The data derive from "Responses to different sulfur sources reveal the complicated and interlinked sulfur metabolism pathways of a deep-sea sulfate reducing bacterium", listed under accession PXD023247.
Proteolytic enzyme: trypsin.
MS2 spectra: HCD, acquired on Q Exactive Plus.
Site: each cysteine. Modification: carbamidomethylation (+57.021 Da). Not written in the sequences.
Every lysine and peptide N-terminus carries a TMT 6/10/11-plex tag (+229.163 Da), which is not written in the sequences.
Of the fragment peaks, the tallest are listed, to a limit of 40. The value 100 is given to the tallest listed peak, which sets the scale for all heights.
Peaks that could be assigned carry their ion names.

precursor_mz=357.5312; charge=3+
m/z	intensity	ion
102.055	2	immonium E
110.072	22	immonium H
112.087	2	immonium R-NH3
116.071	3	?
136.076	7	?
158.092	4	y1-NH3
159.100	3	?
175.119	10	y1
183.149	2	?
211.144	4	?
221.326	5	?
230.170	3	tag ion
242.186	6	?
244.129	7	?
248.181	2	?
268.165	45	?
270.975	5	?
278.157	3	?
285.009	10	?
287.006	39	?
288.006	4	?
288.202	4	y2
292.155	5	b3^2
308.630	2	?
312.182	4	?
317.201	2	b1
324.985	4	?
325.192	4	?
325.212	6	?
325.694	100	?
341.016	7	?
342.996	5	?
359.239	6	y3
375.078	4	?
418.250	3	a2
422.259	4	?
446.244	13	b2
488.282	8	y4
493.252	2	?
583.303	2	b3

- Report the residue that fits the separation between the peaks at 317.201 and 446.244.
  The interval measures 129.043 and matches glutamate (E), residue mass 129.043.

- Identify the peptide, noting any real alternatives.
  {"SEHEALR": "99%"}

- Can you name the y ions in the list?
  y1, y2, y3 and y4.

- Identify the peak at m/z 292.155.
  The peak at m/z 292.155 is the ion b3^2, which here means the first 3 residues (SEH), charge 2+.